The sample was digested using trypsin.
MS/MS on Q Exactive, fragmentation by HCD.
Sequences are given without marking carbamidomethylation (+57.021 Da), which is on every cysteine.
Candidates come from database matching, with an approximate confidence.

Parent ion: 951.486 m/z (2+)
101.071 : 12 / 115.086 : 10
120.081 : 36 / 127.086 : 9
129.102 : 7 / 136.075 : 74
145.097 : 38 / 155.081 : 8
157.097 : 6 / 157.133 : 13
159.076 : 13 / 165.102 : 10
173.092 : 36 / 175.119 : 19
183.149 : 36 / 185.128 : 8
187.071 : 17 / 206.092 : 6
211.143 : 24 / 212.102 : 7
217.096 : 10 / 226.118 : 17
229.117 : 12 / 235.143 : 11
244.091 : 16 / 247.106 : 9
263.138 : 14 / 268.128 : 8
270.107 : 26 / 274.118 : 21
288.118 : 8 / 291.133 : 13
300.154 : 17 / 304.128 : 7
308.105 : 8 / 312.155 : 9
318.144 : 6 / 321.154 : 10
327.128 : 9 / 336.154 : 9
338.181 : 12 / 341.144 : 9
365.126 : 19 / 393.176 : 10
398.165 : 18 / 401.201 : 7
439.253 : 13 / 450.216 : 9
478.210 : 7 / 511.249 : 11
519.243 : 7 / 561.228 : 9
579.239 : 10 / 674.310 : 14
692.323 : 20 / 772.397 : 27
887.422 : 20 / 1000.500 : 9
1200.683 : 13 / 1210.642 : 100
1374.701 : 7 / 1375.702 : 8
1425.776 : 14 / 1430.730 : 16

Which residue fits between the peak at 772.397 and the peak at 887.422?
Spacing 115.025 -> aspartate (D), residue mass 115.027.

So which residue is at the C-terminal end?
Arginine, i.e. R.

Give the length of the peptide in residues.
17 residues long.

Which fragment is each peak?
175.119 [y1 +R]; 338.181 [y2 +Y]; 772.397 [y6]; 887.422 [y7 +D]; 1000.500 [y8 +I]; 1210.642 [y10 +PL]; 1430.730 [y12 +GY]; 173.092 [b2 +TA]; 401.201 [b4 +LD]; 692.323 [b7 +AGY]; 321.154 [y2-NH3]; 155.081 [b2-H2O]; 511.249 [b6-H2O]; 674.310 [b7-H2O]; 145.097 [a2]; 157.133 [int AL-CO]; 159.076 [int DA-CO]; 183.149 [int PL-CO]; 185.128 [int AL]; 187.071 [int DA]; 211.143 [int PL]; 229.117 [int LD]; 235.143 [int YV-CO]; 244.091 [int DAG]; 263.138 [int YV]; 270.107 [int DTA-H2O]; 288.118 [int DTA]; 300.154 [int ALD]; 318.144 [int GYP]; 336.154 [int TAY]; 439.253 [int PLID]; 136.075 [imm(Y)]

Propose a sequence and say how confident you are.
TALDAGYPLIDTAYVYR
Conf.: high
Could also be: none

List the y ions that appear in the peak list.
y1, y2, y6, y7, y8, y10 and y12.

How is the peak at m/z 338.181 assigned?
It is y2 at m/z 338.181: the last 2 residues (YR), charge 1+.